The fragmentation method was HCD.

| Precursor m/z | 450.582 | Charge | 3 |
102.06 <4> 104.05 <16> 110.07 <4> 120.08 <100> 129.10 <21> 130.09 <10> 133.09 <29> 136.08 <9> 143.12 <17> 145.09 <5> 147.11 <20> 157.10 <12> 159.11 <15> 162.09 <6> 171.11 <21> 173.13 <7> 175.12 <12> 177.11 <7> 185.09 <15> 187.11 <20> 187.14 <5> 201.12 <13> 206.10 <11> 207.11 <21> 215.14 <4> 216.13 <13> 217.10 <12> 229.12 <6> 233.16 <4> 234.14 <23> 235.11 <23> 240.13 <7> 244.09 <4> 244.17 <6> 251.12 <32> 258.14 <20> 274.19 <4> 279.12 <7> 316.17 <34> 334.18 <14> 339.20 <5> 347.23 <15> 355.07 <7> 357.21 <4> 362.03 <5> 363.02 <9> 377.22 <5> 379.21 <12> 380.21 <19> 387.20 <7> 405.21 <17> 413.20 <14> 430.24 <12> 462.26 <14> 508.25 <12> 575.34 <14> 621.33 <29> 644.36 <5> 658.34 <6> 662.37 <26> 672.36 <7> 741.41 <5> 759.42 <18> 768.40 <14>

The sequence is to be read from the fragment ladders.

The precursor ion (m/z 450.582, charge 3+) has a neutral mass of 1348.724 Da.

y-ion ladder, read starting at the C-terminus, from H2O plus a proton (19.018):
y1 147.11: +128.09 = K
y2 234.14: +87.03 = S
y3 347.23: +113.09 = L/I
y4 462.26: +115.03 = D
y5 575.34: +113.08 = L/I
y6 662.37: +87.03 = S
y7 759.42: +97.05 = P
Gap between the last y ion and the whole peptide (MH+): 590.31 = residues left unassigned

From the N-terminus, the b series, with one proton (1.007) as its origin:
b2 235.11: +234.10 = a gap that could be A + Y, or F + S, or H + P
b3 334.18: +99.07 = V
b4 405.21: +71.03 = A

The complement of y 759.42 lies 186.11 from b 405.21: a gap that could be S + V

What the steps support is [234.10]VA[186.11]PSLDLSK; they leave the rest open. L is written for L/I.

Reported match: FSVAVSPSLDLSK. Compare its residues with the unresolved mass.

Gap 234.10 -> FS (234.100)
Gap 186.11 -> VS (186.100)
Peptide mass: 1348.724 Da (calculated).

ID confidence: confident, 99%
Marked peaks: imm(F) = 120.08; y_1-H2O+ = 129.10; y_1-NH3+ = 130.09; internal VA-CO = 143.12; y_1+ = 147.11; internal SP-CO = 157.10; internal SV-CO = 159.11; internal VA = 171.11; internal SL-CO = 173.13; internal SP = 185.09; internal SV = 187.11; internal SL = 201.12; a_2+ = 207.11; y_2-H2O+ = 216.13; b_2-H2O+ = 217.10; internal LD = 229.12; y_2+ = 234.14; b_2+ = 235.11; internal SVA-H2O = 240.13; internal SVA = 258.14; b_3-H2O+ = 316.17; b_3+ = 334.18; y_3+ = 347.23; internal SVAV = 357.21; a_4+ = 377.22; y_7++ = 380.21; b_4-H2O+ = 387.20; b_4+ = 405.21; internal PSLD = 413.20; y_4+ = 462.26; y_5+ = 575.34; y_6-H2O+ = 644.36; y_6+ = 662.37; y_7-H2O+ = 741.41; y_7+ = 759.42